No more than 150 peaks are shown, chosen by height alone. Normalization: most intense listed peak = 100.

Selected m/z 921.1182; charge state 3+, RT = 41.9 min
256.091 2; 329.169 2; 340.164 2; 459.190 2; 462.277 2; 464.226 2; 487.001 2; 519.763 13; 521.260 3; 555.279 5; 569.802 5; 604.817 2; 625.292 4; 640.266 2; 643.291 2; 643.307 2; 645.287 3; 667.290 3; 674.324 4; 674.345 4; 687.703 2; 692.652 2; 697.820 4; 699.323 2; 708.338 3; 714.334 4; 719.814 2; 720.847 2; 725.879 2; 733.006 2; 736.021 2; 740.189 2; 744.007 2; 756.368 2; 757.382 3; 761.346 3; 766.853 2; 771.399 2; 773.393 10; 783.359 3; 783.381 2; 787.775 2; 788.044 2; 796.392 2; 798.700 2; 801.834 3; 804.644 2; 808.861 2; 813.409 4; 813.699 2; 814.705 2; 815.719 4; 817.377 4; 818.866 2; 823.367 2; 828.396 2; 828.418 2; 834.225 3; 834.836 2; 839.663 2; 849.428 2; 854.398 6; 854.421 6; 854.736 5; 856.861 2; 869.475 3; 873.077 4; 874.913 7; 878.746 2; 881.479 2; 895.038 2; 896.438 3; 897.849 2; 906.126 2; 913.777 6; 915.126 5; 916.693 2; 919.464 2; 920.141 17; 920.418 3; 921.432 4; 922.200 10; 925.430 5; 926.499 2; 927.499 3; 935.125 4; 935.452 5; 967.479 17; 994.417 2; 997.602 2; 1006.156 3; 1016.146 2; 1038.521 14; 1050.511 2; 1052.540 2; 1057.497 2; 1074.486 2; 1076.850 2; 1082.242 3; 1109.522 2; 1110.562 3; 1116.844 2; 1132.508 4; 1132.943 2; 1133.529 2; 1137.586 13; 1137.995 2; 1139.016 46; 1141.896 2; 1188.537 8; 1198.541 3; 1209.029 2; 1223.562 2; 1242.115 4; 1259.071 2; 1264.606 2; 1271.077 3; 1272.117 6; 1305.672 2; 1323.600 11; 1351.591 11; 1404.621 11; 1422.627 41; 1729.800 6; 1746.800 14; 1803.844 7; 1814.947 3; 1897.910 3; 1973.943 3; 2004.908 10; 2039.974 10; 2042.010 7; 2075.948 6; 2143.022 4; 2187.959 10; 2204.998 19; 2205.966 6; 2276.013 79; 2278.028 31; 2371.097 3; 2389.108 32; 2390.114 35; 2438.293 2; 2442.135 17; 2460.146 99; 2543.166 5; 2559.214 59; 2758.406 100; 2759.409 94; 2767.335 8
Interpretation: AKGMNTAVGDEGGYAPNLGSNAEALAVIA
Certainty: 99%
Elemental formula: C117H189N33O42S
Theoretical neutral mass: 2760.3389 Da
Precursor error: -2.2 ppm
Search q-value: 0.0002
From protein: Enolase (eno, P0A6Q1)
Stretches of unproven order: A1-A7, G9-E11, P16-N17, S20-N21, I28-A29
Fragment matches: 674.324 [b_7], 773.393 [b_8], 1074.486 [b_11], 1188.537 [b_13], 1351.591 [b_14], 1422.627 [b_15], 817.377 [b_17^2+], 1746.800 [b_18], 1803.844 [b_19], 2004.908 [b_21], 2075.948 [b_22], 2204.998 [b_23], 2276.013 [b_24], 2389.108 [b_25], 2460.146 [b_26], 2559.214 [b_27], 756.368 [b_8-NH3], 464.226 [b_10-H2O^2+], 667.290 [b_14-H2O^2+], 1404.621 [b_15-H2O], 808.861 [b_17-NH3^2+], 1729.800 [b_18-NH3], 2187.959 [b_23-NH3], 2371.097 [b_25-H2O], 2442.135 [b_26-H2O], 1323.600 [a_14], 915.126 [precursor-H2O^3+], 2390.114 [b_25 iso1]

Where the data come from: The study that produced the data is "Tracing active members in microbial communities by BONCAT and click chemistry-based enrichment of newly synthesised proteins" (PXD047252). The study covers Saccharomyces cerevisiae and Escherichia coli str. K-12 substr. W3110. Protein cleavage by trypsin. Analysis was carried out on Bruker Daltonics timsTOF series.